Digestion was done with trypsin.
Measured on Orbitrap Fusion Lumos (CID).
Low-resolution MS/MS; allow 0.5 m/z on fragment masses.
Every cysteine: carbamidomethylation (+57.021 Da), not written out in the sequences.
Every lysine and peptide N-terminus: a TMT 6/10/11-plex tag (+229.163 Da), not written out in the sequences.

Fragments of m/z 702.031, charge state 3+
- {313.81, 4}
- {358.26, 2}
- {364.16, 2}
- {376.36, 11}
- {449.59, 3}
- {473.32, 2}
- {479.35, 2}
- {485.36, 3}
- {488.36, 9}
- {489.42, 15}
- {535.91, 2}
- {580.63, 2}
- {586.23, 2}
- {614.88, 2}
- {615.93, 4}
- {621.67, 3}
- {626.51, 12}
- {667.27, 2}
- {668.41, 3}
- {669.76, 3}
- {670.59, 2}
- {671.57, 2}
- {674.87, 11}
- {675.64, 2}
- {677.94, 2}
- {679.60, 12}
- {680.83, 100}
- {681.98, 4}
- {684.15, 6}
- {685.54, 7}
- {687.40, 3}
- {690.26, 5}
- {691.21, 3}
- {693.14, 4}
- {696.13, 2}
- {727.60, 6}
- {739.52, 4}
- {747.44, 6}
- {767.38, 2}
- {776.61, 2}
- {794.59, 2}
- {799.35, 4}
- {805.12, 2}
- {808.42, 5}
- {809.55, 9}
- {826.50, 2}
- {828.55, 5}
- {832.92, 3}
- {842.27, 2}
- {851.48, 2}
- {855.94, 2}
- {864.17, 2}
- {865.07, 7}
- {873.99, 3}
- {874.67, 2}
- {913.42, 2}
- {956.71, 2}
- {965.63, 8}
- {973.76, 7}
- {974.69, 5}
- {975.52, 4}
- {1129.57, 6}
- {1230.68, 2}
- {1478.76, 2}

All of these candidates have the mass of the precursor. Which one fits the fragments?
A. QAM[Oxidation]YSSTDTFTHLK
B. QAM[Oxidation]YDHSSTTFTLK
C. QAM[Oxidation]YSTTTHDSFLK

A = QAM[Oxidation]YSSTDTFTHLK. Matched b and y ions by option: 19 for A, 8 for B and 12 for C.

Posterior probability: 99%
Peak identities: 313.81 y3(2+), 376.36 y1, 488.36 y6(2+), 489.42 y2, 615.93 b9(2+), 626.51 y3, 727.60 y4, 739.52 b4, 809.55 b5-17, 826.50 b5, 873.99 y13(2+), 874.67 y5, 1129.57 b8, 1230.68 b9, 1478.76 b11